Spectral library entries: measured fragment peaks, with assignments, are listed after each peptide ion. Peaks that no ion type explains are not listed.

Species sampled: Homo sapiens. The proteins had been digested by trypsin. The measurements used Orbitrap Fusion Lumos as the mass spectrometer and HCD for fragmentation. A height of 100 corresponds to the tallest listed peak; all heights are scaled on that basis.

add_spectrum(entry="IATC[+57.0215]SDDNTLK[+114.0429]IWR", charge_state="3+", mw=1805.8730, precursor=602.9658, mz_values=[157.13,175.12,185.13,262.09,361.20,474.28,716.42,829.50,930.55,1044.59,1274.65,1361.68], intensity_values=[44.53,29.44,33.42,15.22,57.52,58.94,100.00,30.79,29.27,15.47,19.73,43.41], assignment=["a(2)","y(1)","b(2)","int TC[+57.0215]","y(2)","y(3)","y(4)","y(5)","y(6)","y(7)","y(9)","y(10)"])
Chance of being right: 99%